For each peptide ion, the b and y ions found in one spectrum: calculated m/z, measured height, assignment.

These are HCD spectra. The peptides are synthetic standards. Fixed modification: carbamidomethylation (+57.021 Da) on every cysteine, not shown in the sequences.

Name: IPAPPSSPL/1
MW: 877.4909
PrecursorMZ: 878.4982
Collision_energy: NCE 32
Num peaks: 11
211.144 3 b2
229.155 4 y2
282.181 2 b3
316.187 1 y3
379.234 6 b4
500.271 6 y5
563.319 3 b6
597.324 100 y6
650.351 11 b7
668.361 4 y7
765.414 6 y8

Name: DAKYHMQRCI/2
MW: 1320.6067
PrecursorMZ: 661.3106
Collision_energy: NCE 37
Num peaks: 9
187.071 35 b2
422.699 31 y6^2+
478.230 36 b4
568.279 26 y8^2+
576.292 28 y4
615.289 19 b5
707.333 74 y5
844.392 100 y6
1007.455 77 y7

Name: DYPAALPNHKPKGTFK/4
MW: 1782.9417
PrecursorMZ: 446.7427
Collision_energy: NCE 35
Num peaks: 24
147.113 100 y1
279.098 16 b2
294.181 12 y2
314.855 4 y8^3+
376.150 5 b3
385.221 15 y10^3+
395.229 7 y3
403.250 4 y7^2+
422.915 7 y11^3+
446.594 13 y12^3+
452.250 18 y4
470.273 9 y13^3+
471.780 24 y8^2+
502.624 28 y14^3+
528.801 11 y9^2+
577.327 100 y10^2+
580.345 11 y5
633.870 24 y11^2+
669.388 23 y12^2+
677.398 83 y6
704.907 42 y13^2+
805.493 17 y7
942.552 7 y8
1153.648 7 y10